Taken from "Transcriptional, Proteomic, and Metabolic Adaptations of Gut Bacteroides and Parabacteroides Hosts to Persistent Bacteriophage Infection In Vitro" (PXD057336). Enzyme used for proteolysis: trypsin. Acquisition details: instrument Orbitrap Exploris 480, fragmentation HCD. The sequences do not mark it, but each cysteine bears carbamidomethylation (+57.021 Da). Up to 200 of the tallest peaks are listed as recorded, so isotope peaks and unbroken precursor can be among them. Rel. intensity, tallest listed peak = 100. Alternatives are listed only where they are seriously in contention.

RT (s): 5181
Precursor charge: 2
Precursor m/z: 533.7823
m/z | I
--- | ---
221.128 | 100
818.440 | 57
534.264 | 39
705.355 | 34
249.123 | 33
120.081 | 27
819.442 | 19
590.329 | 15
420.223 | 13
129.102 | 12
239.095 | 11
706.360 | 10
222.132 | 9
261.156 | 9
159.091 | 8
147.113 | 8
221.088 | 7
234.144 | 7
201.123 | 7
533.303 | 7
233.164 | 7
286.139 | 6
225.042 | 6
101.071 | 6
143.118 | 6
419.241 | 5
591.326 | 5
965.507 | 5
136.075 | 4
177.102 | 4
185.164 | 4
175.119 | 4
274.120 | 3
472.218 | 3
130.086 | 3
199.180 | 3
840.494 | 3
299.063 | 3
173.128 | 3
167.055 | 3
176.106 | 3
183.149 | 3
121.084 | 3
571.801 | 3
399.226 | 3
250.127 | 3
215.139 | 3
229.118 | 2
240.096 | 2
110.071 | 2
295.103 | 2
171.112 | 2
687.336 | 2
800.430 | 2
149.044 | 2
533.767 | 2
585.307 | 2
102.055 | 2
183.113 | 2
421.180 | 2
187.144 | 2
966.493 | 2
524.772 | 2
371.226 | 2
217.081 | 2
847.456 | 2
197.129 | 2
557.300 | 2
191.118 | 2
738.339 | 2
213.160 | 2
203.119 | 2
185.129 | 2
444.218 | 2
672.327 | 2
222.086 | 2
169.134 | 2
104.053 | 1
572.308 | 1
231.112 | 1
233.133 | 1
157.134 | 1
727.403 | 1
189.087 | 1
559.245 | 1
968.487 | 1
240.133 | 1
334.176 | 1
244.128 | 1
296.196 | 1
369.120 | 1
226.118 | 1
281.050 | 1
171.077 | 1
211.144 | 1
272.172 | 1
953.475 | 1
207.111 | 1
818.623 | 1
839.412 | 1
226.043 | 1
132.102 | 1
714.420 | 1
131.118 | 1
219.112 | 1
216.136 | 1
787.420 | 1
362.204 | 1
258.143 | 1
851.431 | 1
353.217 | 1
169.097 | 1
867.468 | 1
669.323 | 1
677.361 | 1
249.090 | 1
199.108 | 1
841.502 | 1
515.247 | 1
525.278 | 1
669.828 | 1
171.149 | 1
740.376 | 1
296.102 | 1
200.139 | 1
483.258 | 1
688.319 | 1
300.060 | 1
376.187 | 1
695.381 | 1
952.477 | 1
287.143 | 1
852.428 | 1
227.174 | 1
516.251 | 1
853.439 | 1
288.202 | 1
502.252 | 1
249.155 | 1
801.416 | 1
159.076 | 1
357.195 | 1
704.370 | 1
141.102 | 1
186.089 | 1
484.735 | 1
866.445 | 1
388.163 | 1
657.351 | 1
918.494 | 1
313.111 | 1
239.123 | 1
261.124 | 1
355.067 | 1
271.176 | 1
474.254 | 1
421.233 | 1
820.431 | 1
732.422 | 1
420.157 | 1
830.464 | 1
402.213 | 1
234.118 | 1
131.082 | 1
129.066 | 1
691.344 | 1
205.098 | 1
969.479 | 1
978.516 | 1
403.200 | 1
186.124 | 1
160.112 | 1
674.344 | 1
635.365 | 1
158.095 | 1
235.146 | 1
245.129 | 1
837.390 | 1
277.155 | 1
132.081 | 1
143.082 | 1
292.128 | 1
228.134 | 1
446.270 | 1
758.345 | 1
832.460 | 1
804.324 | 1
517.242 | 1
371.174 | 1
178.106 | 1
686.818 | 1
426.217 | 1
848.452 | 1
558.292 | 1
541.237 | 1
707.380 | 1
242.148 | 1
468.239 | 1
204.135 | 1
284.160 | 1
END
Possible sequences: {"TFIDGLWSK": "confident"}
Formula: C51H75N11O14
Calculated monoisotopic mass: 1065.5495 Da
Error: +0.5 ppm
Explained intensity: 59%
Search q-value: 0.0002
Observed mass: 1065.550 Da
Residues whose order the peaks leave open: G5-L6
Labelled peaks:
147.113,y1+ +K
234.144,y2+ +S
420.223,y3+ +W
590.329,y5+ +GL
705.355,y6+ +D
818.440,y7+ +I
965.507,y8+ +F
483.258,y8++
249.123,b2+ +TF
362.204,b3+ +I
129.102,y1-H2O+
130.086,y1-NH3+
216.136,y2-H2O+
402.213,y3-H2O+
403.200,y3-NH3+
800.430,y7-H2O+
801.416,y7-NH3+
474.254,y8-H2O++
231.112,b2-H2O+
221.128,a2+
524.772,prec-H2O++
143.118,internal GL-CO
171.112,internal GL
201.123,internal ID-CO
229.118,internal ID
274.120,internal WS
286.139,internal IDG
376.187,internal FID
399.226,internal IDGL
472.218,internal DGLW
120.081,imm. F
159.091,imm. W
121.084,imm. F isotope
222.132,a2+ isotope
235.146,y2+ isotope
250.127,b2+ isotope
287.143,internal IDG isotope
525.278,prec-H2O++ isotope
591.326,y5+ isotope
706.360,y6+ isotope
819.442,y7+ isotope